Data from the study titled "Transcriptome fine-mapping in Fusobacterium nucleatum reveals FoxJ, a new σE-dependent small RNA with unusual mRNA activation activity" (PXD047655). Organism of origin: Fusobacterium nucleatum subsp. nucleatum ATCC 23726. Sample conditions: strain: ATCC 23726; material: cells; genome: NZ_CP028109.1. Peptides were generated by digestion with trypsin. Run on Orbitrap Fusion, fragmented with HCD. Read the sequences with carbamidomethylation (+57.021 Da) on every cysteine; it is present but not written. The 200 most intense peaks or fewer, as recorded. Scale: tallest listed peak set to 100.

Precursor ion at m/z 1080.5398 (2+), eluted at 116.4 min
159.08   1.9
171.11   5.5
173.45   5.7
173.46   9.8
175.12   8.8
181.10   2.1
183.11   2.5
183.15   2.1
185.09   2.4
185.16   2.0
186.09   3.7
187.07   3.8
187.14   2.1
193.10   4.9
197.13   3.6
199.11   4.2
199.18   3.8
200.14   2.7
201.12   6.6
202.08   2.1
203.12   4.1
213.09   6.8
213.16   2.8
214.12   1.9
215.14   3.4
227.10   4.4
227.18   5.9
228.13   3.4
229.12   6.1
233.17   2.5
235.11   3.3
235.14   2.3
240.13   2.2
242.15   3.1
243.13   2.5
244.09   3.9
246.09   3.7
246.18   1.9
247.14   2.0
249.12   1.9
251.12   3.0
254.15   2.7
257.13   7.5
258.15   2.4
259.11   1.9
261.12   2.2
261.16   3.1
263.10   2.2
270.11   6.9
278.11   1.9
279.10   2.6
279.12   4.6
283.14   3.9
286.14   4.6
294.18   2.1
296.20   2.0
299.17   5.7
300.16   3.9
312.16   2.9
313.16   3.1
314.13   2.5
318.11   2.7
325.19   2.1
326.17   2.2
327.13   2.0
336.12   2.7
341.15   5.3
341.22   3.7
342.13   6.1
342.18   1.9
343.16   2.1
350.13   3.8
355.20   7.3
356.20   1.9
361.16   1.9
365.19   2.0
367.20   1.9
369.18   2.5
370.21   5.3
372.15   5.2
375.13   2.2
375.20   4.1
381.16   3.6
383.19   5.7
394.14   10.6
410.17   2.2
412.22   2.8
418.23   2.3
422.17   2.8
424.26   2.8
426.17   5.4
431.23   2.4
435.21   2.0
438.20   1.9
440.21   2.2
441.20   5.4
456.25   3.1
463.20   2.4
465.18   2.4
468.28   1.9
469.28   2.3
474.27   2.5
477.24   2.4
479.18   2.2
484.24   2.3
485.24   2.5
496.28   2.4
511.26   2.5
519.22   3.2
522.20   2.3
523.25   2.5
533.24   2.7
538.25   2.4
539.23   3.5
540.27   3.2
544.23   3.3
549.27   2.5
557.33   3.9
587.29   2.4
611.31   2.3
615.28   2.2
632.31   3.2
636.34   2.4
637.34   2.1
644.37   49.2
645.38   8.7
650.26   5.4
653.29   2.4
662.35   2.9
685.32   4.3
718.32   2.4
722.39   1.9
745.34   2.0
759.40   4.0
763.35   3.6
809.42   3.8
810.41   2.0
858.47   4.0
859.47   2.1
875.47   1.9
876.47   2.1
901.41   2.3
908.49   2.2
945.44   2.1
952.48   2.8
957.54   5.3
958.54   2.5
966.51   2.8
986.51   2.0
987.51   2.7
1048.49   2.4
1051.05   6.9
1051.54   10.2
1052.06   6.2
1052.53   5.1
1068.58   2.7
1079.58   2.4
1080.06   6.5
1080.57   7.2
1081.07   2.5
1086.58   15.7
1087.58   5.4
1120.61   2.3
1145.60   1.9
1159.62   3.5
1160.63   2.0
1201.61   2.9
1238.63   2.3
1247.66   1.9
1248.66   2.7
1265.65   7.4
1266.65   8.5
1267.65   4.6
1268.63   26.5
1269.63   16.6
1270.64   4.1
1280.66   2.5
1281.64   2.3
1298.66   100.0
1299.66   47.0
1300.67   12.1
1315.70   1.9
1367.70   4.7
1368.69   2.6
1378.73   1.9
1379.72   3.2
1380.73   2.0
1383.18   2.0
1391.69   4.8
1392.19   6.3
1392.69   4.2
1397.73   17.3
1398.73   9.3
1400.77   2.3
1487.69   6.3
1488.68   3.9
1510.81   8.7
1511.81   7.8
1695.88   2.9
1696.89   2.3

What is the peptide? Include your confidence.
FMDAGQLVPDEVVN[Deamidated]GLVAER [confident, 99%]

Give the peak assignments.
  159.08 internal DA-CO
  171.11 internal GL
  175.12 y1+
  185.09 internal PD-CO
  185.16 internal LV-CO
  186.09 internal GQ
  187.07 internal DA
  197.13 internal VP
  201.12 internal EV-CO
  213.09 internal PD
  213.16 internal LV
  229.12 internal EV
  242.15 internal QL
  244.09 internal DAG
  251.12 a2+
  257.13 internal AGQ
  279.12 b2+
  286.14 internal N[Deamidated]GL
  299.17 internal GQL
  300.16 internal VAE
  312.16 internal VPD
  318.11 internal MDA
  341.22 internal QLV
  342.13 internal PDE
  370.21 internal AGQL
  372.15 internal DAGQ
  375.13 internal MDAG
  375.20 y3+
  394.14 b3+
  441.20 internal VPDE
  465.18 b4+
  474.27 y4+
  522.20 b5+
  540.27 internal PDEVV
  644.37 y6+
  645.38 y6+ 13C
  650.26 b6+
  745.34 b7-H2O+
  759.40 y7+
  763.35 b7+
  858.47 y8+
  859.47 y8+ 13C
  957.54 y9+
  958.54 y9+ 13C
  1068.58 y10-H2O+
  1086.58 y10+
  1087.58 y10+ 13C
  1201.61 y11+
  1280.66 y12-H2O+
  1281.64 y12-NH3+
  1298.66 y12+
  1299.66 y12+ 13C
  1300.67 y12+ 13C2
  1379.72 y13-H2O+
  1380.73 y13-H2O+ 13C
  1397.73 y13+
  1398.73 y13+ 13C
  1510.81 y14+
  1511.81 y14+ 13C
  1695.88 y16+
  1696.89 y16+ 13C

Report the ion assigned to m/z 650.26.
Identity of m/z 650.26: b6+ - the first 6 residues (FMDAGQ), charge 1+.

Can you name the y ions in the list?
y1, y3, y4, y6, y7, y8, y9, y10, y11, y12, y13, y14 and y16.

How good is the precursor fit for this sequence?
The deviation from the calculated m/z of 1080.5357 is +3.8 ppm.